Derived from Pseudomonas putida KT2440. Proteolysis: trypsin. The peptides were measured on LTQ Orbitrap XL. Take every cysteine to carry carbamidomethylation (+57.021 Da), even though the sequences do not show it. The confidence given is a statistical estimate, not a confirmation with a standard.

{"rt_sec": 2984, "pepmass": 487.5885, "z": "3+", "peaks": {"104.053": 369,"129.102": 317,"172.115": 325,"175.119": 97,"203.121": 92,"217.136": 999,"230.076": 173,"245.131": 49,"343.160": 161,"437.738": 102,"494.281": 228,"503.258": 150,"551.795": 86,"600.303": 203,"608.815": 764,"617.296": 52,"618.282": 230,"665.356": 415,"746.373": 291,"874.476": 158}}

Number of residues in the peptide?
A total of 12 residues.

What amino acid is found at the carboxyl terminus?
That is arginine (R).

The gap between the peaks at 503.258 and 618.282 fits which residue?
The residue matching the gap of 115.024 is aspartate (D), residue mass 115.027.

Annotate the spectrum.
- 104.05: imm. M
- 175.12: y1
- 217.14: a2
- 230.08: internal-ND
- 245.13: b2
- 343.16: internal-IND
- 437.74: y7++
- 494.28: y8++
- 503.26: y4
- 551.80: y9++
- 600.30: y10-NH3++
- 608.82: y10++
- 618.28: y5
- 665.36: y11++
- 746.37: y6
- 874.48: y7

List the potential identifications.
MINDIKKDAQER (firm, 99%)

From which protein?
Ribosome-recycling factor (frr, Q88MH7), residues 1 to 12.

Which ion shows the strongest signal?
m/z 217.136 represents a2, namely the first 2 residues (MI), charge 1+, minus CO.

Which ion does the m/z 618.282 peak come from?
mz=618.282; ion=y5; description=the last 5 residues (DAQER), charge 1+